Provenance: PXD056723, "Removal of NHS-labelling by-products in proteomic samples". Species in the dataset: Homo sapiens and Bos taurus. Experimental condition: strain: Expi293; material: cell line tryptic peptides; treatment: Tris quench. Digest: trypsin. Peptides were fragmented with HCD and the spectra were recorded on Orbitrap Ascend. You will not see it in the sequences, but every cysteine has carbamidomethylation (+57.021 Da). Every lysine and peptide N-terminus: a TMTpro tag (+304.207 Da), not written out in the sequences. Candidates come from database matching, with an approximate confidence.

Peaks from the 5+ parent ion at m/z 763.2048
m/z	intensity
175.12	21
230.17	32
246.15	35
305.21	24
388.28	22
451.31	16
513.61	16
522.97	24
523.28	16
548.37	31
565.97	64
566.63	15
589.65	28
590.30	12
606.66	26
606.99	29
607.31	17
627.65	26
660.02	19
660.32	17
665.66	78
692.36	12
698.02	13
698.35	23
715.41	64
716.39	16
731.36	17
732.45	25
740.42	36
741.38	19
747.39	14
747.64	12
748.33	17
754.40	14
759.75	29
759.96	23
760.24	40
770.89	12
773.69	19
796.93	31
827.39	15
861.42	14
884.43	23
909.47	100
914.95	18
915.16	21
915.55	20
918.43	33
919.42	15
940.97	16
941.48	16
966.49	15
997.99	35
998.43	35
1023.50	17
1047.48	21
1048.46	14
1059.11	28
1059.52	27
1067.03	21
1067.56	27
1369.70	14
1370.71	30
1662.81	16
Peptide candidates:
  TYEEGLKHEANNPQLKEGLQNMEAR	99%
PTMs: only the fixed ones
Formula: C146[13C]21H270N40[15N]6O52S
Error: -7.0 ppm
Share of listed intensity explained: 31%
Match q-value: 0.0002
Order taken from the database: T1-E3, L6-K7, P13-Q14, L15-K16, Q20-E23
Explained peaks:
175.12: y1
246.15: y2
305.21: whole tag
522.97: b8+++
565.97: b9+++
589.65: b10+++
606.66: y13+++
698.35: b3
715.41: b7++
732.45: int(EGLK)
748.33: y6
796.93: y11++
827.39: b4
861.42: y7
884.43: b5
918.43: y8
1047.48: y9